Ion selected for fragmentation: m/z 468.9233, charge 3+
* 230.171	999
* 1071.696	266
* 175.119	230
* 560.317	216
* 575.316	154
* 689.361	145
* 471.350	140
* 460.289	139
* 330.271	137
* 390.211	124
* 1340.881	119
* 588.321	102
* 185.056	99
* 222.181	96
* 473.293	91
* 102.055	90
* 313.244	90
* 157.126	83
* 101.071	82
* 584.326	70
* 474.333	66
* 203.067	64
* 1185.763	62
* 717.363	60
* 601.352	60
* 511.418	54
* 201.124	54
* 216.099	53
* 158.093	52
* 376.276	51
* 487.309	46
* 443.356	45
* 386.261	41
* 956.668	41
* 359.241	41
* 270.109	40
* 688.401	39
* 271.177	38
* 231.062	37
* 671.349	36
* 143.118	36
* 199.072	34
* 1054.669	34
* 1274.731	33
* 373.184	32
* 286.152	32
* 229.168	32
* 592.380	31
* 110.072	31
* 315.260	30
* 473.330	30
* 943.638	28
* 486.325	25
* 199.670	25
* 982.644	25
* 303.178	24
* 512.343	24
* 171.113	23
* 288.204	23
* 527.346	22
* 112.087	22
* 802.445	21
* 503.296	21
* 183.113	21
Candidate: DDK(+229.16)ELDTAIR (prob. 99%)
PTMs: a TMT 6/10/11-plex tag on K3
Chemical formula: C56[13C]4H102N15[15N]O22
Theoretical neutral mass: 1403.7459 Da
Bond coverage: 8 of 9
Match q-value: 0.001
Organism: Homo sapiens
Measured neutral mass: 1403.748 Da
Stretches of unproven order: none
Peak assignments: cleaved tag = 230.171, y_1 = 175.119, y_5 = 575.316, y_4 = 460.289, b_3 = 588.321, E immonium = 102.055, a_2 = 203.067, b_4 = 717.363, y_1-NH3 = 158.093, y_3 = 359.241, y_6 = 688.401, y_2-NH3 = 271.177, b_2 = 231.062, b_3-NH3++ = 286.152, y_2 = 288.204, R-NH3 immonium = 112.087

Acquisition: The sample under study is from Homo sapiens. Conditions of this sample: strain: iPSC line with NKX2-1 GFP and SFTPC tdTomato reporters; material: iPSC-derived alveolar epithelial type 2 cells; genotype: doxycycline-inducible KRAS G12D in AAVS1; extract: whole proteome; tmt mix: doxycycline vs vehicle. Digestion enzyme: trypsin. Mass spectrometer used: Q Exactive HF-X. These are deconvoluted peaks, so an ion of higher charge, the precursor included, can appear at its 1+ m/z.